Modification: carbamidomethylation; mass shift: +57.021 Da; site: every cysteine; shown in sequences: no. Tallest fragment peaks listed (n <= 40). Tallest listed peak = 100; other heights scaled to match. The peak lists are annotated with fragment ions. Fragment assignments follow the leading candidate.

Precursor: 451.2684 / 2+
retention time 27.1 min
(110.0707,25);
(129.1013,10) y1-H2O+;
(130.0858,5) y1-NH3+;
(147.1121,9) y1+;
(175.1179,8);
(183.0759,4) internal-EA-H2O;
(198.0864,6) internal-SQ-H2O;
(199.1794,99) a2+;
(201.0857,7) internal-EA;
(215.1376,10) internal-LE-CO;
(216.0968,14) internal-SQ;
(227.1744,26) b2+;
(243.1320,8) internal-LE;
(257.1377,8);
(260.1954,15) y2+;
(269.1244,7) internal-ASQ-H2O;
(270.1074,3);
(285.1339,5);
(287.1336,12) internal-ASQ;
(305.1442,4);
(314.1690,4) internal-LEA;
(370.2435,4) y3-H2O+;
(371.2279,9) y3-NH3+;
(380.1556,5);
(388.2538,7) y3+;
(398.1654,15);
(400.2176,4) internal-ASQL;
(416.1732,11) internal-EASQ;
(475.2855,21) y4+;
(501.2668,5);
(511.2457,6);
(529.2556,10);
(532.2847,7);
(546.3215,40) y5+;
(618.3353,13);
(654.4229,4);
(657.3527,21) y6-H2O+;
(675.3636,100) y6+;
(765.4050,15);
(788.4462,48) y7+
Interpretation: ILEASQLK 0.99
Formula: C40H72N10O13
Calculated monoisotopic mass: 900.5280 Da
Share of listed intensity explained: 79%
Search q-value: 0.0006
From protein: DNA-directed RNA polymerase, mitochondrial (POLRMT, O00411)
Species: Homo sapiens
Order not shown by the fragments: none

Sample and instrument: Taxon: Homo sapiens. Sample conditions: strain: A549; material: cell lysate immunoprecipitate; genotype: FGFR3 overexpression; extract: anti-FLAG immunoprecipitation. The enzyme used for digestion was trypsin. MS2 spectra: HCD, acquired on Orbitrap Exploris 480.